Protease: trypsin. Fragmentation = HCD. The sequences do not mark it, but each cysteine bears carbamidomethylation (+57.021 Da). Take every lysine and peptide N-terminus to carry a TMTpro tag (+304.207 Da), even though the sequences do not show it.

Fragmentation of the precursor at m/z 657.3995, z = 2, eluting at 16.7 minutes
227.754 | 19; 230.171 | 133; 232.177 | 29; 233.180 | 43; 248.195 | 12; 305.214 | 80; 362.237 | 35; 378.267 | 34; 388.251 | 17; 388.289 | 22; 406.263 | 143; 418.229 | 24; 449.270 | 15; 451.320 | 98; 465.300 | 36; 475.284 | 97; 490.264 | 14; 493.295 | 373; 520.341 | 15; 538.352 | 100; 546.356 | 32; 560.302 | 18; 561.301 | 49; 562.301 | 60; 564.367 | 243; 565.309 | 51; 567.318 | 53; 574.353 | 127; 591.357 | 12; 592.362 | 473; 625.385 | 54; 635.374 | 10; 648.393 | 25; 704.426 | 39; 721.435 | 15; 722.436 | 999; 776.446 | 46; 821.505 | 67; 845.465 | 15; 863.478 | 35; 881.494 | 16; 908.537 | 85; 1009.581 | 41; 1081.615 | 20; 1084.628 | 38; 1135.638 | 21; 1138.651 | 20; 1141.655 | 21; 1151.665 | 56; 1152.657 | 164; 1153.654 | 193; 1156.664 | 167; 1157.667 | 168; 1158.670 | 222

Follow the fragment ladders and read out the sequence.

Precursor m/z 657.3995 at 2+ works out to 1312.784 Da neutral mass.

y series (read from the C-terminus; start 19.018, water plus a proton):
y1 451.320: +432.302 = K(+304.21)
y2 538.352: +87.032 = S
y3 625.385: +87.033 = S
y4 722.436: +97.051 = P
y5 821.505: +99.069 = V
y6 908.537: +87.032 = S
Step from the last y ion to MH+: 405.25 = T with the terminal +304.21

The b ions, taken from the N-terminus, build up from a proton (1.007):
b1 406.263: +405.256 = T with the terminal +304.21
b2 493.295: +87.032 = S
b3 592.362: +99.067 = V
b5 776.446: +184.084 = a gap, perhaps P + S
b6 863.478: +87.032 = S
Gap between the last b ion and the whole peptide (MH+, less water): 432.30 = K(+304.21)

The sequence assigned to this spectrum is TSVPSSK, and its computed mass is 1312.785 Da.

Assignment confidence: 99%
Assignments: 451.320 y1, 538.352 y2, 625.385 y3, 722.436 y4, 821.505 y5, 908.537 y6, 406.263 b1, 493.295 b2, 592.362 b3, 776.446 b5, 863.478 b6, 520.341 y2-18, 704.426 y4-18, 475.284 b2-18, 574.353 b3-18, 845.465 b6-18, 378.267 a1, 465.300 a2, 564.367 a3, 648.393 precursor-18(2+), 305.214 cleaved tag